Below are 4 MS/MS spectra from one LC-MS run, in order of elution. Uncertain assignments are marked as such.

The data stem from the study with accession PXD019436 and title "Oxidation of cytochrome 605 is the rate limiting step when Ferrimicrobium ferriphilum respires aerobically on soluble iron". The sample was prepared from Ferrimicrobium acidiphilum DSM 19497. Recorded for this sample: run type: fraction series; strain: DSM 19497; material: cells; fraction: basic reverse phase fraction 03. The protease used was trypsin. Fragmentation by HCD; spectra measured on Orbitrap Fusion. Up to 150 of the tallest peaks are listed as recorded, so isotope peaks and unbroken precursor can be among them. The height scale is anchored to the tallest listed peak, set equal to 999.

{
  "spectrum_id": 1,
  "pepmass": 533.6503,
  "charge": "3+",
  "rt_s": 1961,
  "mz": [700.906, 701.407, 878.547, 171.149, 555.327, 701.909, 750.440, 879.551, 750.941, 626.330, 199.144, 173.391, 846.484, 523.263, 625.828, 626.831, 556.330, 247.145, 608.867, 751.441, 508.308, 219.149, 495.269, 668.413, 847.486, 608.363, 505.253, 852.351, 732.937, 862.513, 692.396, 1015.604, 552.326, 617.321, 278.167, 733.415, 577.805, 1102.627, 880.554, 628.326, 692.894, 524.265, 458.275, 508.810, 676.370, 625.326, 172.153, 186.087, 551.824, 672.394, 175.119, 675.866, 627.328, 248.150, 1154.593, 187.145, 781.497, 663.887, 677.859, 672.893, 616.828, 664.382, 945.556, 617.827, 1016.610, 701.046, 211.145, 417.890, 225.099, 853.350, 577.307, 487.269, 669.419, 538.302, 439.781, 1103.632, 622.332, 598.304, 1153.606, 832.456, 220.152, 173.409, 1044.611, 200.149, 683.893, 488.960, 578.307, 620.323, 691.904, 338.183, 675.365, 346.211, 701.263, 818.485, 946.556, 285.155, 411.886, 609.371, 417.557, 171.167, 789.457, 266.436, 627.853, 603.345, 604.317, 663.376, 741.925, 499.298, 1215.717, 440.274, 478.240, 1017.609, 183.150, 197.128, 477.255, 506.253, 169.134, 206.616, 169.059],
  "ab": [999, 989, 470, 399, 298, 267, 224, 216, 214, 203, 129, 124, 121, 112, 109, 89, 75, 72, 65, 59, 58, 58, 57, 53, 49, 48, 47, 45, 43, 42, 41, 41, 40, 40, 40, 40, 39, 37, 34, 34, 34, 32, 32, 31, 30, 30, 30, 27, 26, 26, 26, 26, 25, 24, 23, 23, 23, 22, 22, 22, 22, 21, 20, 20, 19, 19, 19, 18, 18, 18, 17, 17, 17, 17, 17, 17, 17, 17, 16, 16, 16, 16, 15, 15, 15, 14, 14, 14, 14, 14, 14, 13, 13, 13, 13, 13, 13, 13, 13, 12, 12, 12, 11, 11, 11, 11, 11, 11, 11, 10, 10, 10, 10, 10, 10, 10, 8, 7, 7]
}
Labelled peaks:
m/z 175.119: y1
m/z 458.275: y4
m/z 555.327: y5
m/z 278.167: y5 2+
m/z 668.413: y6
m/z 781.497: y7
m/z 878.547: y8
m/z 439.781: y8 2+
m/z 1015.604: y9
m/z 508.308: y9 2+
m/z 1102.627: y10
m/z 551.824: y10 2+
m/z 1215.717: y11
m/z 608.363: y11 2+
m/z 672.394: y12 2+
m/z 700.906: y13 2+
m/z 750.440: y14 2+
m/z 199.144: b2
m/z 1044.611: b10
m/z 663.376: b13 2+
m/z 538.302: y5-NH3
m/z 499.298: y9-H2O 2+
m/z 663.887: y12-NH3 2+
m/z 691.904: y13-H2O 2+
m/z 692.396: y13-NH3 2+
m/z 741.925: y14-NH3 2+
m/z 171.149: a2
m/z 183.150: int. PL-CO
m/z 186.087: int. GQ
m/z 211.145: int. PL
m/z 225.099: int. SH
m/z 285.155: int. VGQ
m/z 338.183: int. LSH
m/z 172.153: a2 isotope
m/z 200.149: b2 isotope
m/z 508.810: y9 2+ isotope
m/z 556.330: y5 isotope
m/z 608.867: y11 2+ isotope
m/z 609.371: y11 2+ 2nd isotope
m/z 669.419: y6 isotope
m/z 672.893: y12 2+ isotope
m/z 692.894: y13-NH3 2+ isotope
m/z 701.407: y13 2+ isotope
m/z 701.909: y13 2+ 2nd isotope
m/z 750.941: y14 2+ isotope
m/z 751.441: y14 2+ 2nd isotope
m/z 879.551: y8 isotope
m/z 880.554: y8 2nd isotope
m/z 1016.610: y9 isotope
m/z 1017.609: y9 2nd isotope
m/z 1103.632: y10 isotope
Candidate sequences:
1. VVGQLSHPLLPPSVR (confidence 0.99)
Modified residues: none; Molecular formula: C73H123N21O19

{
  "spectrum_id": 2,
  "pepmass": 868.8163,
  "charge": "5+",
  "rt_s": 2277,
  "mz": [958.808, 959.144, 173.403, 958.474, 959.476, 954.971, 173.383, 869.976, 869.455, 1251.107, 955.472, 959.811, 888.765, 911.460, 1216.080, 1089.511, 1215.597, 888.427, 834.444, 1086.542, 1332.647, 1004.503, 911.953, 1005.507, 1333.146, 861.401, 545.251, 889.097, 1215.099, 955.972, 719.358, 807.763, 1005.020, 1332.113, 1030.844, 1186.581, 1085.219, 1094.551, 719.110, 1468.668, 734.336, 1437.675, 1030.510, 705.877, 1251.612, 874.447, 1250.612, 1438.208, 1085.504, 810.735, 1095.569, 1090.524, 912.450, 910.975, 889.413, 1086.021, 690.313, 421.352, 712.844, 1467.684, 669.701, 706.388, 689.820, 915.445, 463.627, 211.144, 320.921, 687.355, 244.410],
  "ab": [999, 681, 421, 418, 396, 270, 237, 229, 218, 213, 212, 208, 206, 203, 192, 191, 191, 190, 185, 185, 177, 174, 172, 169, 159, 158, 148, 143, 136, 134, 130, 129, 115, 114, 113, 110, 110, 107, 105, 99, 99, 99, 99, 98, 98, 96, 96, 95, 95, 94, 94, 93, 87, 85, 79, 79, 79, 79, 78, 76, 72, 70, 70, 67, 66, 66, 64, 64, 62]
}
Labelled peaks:
m/z 834.444: y8
m/z 1094.551: y10
m/z 911.460: y16 2+
m/z 954.971: y17 2+
m/z 1004.503: y18 2+
m/z 1086.021: y19 2+
m/z 1186.581: y21 2+
m/z 1215.099: y22 2+
m/z 1250.612: y23 2+
m/z 1332.113: y24 2+
m/z 888.427: y24 3+
m/z 958.474: y26 3+
m/z 861.401: b8
m/z 1089.511: b10
m/z 545.251: b10 2+
m/z 1467.684: b14
m/z 734.336: b14 2+
m/z 1085.504: b21 2+
m/z 689.820: b13-H2O 2+
m/z 888.765: y24 3+ isotope
m/z 889.097: y24 3+ 2nd isotope
m/z 955.472: y17 2+ isotope
m/z 955.972: y17 2+ 2nd isotope
m/z 958.808: y26 3+ isotope
m/z 959.144: y26 3+ 2nd isotope
m/z 959.476: y26 3+ 3rd isotope
m/z 1215.597: y22 2+ isotope
m/z 1251.107: y23 2+ isotope
m/z 1251.612: y23 2+ 2nd isotope
Candidate sequences:
1. TTLHGFGM[Oxidation]LDYGSAPIYAGSNYVSPQLHHDPYPYSVAAAR (confidence 0.90)
Modified residues: oxidation on M8; Molecular formula: C197H283N51O59S

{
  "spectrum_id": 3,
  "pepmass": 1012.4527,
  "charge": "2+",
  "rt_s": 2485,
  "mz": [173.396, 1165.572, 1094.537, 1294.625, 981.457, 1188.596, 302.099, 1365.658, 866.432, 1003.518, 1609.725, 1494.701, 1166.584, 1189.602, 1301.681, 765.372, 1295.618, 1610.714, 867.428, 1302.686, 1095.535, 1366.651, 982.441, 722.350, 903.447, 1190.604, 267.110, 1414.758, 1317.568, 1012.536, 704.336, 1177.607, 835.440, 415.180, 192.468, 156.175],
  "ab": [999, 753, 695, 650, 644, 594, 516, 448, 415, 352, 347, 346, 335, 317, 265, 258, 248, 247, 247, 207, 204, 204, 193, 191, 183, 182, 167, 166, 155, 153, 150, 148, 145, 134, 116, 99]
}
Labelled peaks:
m/z 765.372: y7
m/z 866.432: y8
m/z 981.457: y9
m/z 1094.537: y10
m/z 1165.572: y11
m/z 1294.625: y12
m/z 1365.658: y13
m/z 1494.701: y14
m/z 1609.725: y15
m/z 302.099: b3
m/z 415.180: b4
m/z 867.428: y8 isotope
m/z 1095.535: y10 isotope
m/z 1166.584: y11 isotope
m/z 1295.618: y12 isotope
m/z 1366.651: y13 isotope
Candidate sequences:
1. DGELDEAEALDTGADDFLK (confidence 0.99)
Modified residues: none; Molecular formula: C85H130N20O37
Probable co-eluting peptide: EHLDNLIWVVNC[Carbamidomethyl]NLQR (2+), giving b2 267.110, b6 722.350, y7 903.447, y9 1188.596, y10 1301.681, y11 1414.758

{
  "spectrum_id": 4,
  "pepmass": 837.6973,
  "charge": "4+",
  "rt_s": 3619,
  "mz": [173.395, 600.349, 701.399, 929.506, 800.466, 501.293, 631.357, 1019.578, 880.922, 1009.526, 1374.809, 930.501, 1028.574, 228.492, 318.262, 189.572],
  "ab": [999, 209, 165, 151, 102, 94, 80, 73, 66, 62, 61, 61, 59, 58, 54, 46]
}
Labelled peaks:
m/z 600.349: y5
m/z 701.399: y6
m/z 800.466: y7
m/z 929.506: y8
m/z 1028.574: y9
m/z 930.501: y8 isotope
Candidate sequences:
1. LVPPIPLTLESALELITDDEC[Carbamidomethyl]VEVTPTQVR (confidence 0.60)